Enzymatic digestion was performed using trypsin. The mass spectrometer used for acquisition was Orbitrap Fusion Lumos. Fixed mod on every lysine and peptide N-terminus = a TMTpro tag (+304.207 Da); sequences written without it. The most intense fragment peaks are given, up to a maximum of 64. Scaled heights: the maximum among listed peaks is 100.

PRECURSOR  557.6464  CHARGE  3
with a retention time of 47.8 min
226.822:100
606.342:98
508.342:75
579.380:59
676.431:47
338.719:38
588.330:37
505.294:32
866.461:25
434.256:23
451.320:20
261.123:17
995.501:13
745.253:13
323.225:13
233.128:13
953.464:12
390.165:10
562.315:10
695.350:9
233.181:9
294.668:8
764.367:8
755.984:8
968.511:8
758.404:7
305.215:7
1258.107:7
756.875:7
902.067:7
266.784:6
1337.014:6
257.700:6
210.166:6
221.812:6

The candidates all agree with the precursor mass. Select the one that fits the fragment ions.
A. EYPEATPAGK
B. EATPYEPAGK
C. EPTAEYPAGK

Result: B, EATPYEPAGK.

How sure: very strong
Interpreted peaks: {"606.342": "b3", "508.342": "y2", "579.380": "y3", "676.431": "y4", "338.719": "y4²⁺", "588.330": "b3-H2O", "505.294": "b2", "866.461": "b5", "434.256": "b1", "451.320": "y1", "261.123": "internal PY", "995.501": "b6", "233.128": "internal PY-CO", "390.165": "internal PYE", "305.215": "tag ion"}